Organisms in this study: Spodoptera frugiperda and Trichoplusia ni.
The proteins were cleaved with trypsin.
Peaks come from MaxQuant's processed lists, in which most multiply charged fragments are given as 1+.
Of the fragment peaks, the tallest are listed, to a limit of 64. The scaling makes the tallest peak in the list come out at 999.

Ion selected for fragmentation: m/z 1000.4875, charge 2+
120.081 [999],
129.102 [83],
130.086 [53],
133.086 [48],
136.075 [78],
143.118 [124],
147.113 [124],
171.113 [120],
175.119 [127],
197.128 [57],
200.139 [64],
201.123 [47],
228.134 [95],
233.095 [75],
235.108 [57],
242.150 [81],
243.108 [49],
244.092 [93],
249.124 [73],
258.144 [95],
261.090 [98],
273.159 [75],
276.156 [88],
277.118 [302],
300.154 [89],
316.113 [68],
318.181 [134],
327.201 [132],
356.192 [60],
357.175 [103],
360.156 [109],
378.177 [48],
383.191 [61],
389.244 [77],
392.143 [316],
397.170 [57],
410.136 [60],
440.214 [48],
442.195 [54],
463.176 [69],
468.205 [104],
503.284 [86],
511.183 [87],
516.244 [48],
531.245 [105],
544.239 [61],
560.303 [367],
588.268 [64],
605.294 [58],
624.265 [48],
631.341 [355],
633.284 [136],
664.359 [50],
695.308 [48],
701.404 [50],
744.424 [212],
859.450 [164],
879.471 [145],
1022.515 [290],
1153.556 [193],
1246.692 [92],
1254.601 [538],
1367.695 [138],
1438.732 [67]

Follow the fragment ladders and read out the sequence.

Neutral precursor mass: 1998.960 Da, from m/z 1000.4875 at charge 2+.

The y ions, taken from the C-terminus, build up from water plus a proton (19.018):
y1 147.113: +128.095 = K
y2 276.156: +129.043 = E
y4 503.284: +227.128 = possibly A + R, or L/I + N, or Q + V
y5 560.303: +57.019 = G
y6 631.341: +71.038 = A
y7 744.424: +113.083 = L/I
y8 859.450: +115.026 = D
y9 1022.515: +163.065 = Y
y10 1153.556: +131.041 = M
y11 1254.601: +101.045 = T
y12 1367.695: +113.094 = L/I
y13 1438.732: +71.037 = A
Last y ion to MH+: 561.24 = an open gap

Take a proton (1.007) as the start and read the b series from the N-terminus:
b2 171.113: +170.106 = possibly A + V, or G + L/I
b3 318.181: +147.068 = F
b? 633.284: +315.103 = possibly E + W

From b 318.181, y 1438.732 and the neutral mass: 244.06 = possibly D + E

Combined: [gap 170.106]F[gap 244.06]ALTMYDLAG[gap 227.128]EK. These steps give only the mass of each gap. L stands for leucine or isoleucine, which have the same mass.

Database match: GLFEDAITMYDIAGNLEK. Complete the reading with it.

The gap of 170.106 is GL, calculated 170.106.
The gap of 244.06 is ED, calculated 244.070.
The gap of 227.128 is NL, calculated 227.127.
Whole peptide: calculated 1998.961 Da, measured 1998.960.

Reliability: very strong, 99%
What each peak is: y1+ 147.113, y2+ 276.156, y4+ 503.284, y5+ 560.303, y6+ 631.341, y7+ 744.424, y8+ 859.450, y9+ 1022.515, y10+ 1153.556, y11+ 1254.601, y12+ 1367.695, y13+ 1438.732, b2+ 171.113, b3+ 318.181, b6+ 633.284, y1-H2O+ 129.102, y1-NH3+ 130.086, y2-H2O+ 258.144, b5-H2O+ 544.239, a2+ 143.118, a6+ 605.294, int NL-CO 200.139, int NL 228.134, int TM 233.095, int IAG 242.150, int AGN 243.108, int FE-CO 249.124, int FE 277.118, int DAI 300.154, int EDA 316.113, int IAGN 356.192, int NLE 357.175, int FED 392.143, int MYD 410.136, int TMYD 511.183, immonium F 120.081, immonium Y 136.075